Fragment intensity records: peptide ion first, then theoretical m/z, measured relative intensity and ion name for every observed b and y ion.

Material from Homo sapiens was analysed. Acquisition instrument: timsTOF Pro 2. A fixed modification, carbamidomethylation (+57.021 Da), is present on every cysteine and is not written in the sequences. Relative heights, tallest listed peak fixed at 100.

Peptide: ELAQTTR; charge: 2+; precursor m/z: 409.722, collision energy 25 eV
243.134;59[b2] 276.167;62[y2] 377.214;80[y3] 505.273;50[y4] 576.310;100[y5] 689.394;37[y6]

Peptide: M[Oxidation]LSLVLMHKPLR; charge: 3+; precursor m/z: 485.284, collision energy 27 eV
261.127;70[b2] 385.256;70[y3] 447.771;100[y7^2] 513.351;65[y4] 553.847;87[y9^2] 560.311;57[b5] 650.410;62[y5] 781.450;62[y6]
894.534;65[y7]

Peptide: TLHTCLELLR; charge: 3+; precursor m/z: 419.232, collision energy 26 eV
288.203;77[y2] 352.198;94[b3] 401.287;71[y3] 530.330;93[y4] 613.276;62[b5] 726.360;100[b6] 855.403;31[b7] 904.492;71[y7]

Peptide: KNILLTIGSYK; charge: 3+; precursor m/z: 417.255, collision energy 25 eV
243.145;100[b2] 310.176;88[y2] 454.230;68[y4] 567.314;76[y5] 582.397;80[b5] 668.361;59[y6] 683.445;74[b6]

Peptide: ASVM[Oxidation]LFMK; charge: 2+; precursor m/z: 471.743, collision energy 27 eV
425.222;64[y3] 538.306;90[y4] 665.333;100[b6] 685.341;43[y5] 784.410;53[y6] 871.442;64[y7]

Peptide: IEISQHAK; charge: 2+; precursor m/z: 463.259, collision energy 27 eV
243.134;57[b2] 355.209;28[y3] 483.267;52[y4] 570.299;76[y5] 571.309;53[b5] 683.383;62[y6] 708.367;14[b6] 779.405;11[b7]
812.426;100[y7]

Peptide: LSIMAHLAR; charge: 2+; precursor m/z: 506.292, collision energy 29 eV
246.156;89[y2] 496.299;70[y4] 567.336;75[y5] 653.344;66[b6] 698.377;100[y6] 811.461;73[y7] 898.493;32[y8]

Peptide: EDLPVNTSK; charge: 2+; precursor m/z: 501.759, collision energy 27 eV
245.077;65[b2] 335.193;77[y3] 449.235;22[y4] 548.304;53[y5] 645.357;100[y6] 758.441;15[y7] 873.468;49[y8]

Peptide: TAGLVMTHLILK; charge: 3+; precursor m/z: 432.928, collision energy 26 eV
373.281;58[y3] 534.336;68[y9^2] 562.847;100[y10^2] 724.472;62[y6] 855.512;49[y7] 954.581;52[y8]

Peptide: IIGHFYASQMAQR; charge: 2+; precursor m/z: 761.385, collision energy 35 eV
284.197;76[b3] 421.256;64[b4] 568.324;67[b5] 633.314;45[y5] 720.346;47[y6] 731.388;70[b6] 791.383;41[y7] 954.446;39[y8]
1017.515;99[b9] 1101.515;7[y9] 1238.573;59[y10] 1295.595;45[y11] 1347.651;100[b12]

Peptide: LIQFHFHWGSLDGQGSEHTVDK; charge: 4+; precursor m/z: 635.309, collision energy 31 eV
227.175;87[b2] 262.140;83[y2] 355.234;57[b3] 361.208;81[y3] 462.248;78[b7^2] 462.256;65[y4] 555.288;88[b8^2] 583.798;99[b9^2]
599.315;45[y5] 639.361;38[b5] 643.305;65[y12^2] 686.821;100[y13^2] 715.331;38[y14^2] 728.357;54[y6] 741.370;53[b12^2] 769.881;48[b13^2]
786.430;26[b6] 815.389;55[y7] 872.411;25[y8] 876.900;59[y16^2] 905.937;42[b16^2] 923.489;6[b7] 1018.964;60[y18^2] 1057.491;40[y10]
1172.518;17[y11] 1285.602;6[y12]